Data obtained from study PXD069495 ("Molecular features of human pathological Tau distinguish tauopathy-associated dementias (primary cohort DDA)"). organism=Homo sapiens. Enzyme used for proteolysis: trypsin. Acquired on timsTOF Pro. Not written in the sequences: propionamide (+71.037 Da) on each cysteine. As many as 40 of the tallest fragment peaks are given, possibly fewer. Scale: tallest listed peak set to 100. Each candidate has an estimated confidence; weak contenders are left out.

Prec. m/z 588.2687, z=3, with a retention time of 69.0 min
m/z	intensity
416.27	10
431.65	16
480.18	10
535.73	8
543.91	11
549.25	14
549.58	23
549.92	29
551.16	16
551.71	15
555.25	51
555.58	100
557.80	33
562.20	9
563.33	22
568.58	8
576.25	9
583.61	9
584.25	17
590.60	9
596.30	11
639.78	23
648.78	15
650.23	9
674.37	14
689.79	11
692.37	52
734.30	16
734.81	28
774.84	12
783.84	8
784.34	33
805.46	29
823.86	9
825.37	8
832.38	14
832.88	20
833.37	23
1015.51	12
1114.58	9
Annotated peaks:
mz,ion
416.27,y(3)
563.33,y(4)
692.37,y(5)
805.46,y(6)
535.73,y(8)^2
584.25,y(9)^2
734.30,y(12)^2
783.84,y(13)^2
832.38,y(14)^2
555.25,y(14)^3
596.30,b(6)
674.37,y(5)-H2O
774.84,y(13)-H2O^2
823.86,y(14)-NH3^2
555.58,y(14)^3 13C
832.88,y(14)^2 13C
833.37,y(14)^2 13C2
Top hit: VPVGDQPPDIEFQIR + an iron(III) ion in place of three protons (+52.911 Da) (site open)
Confidence: strong, 90%
Protein match: Dynamin-1 (DNM1, Q05193)
Neutral mass: 1761.784 Da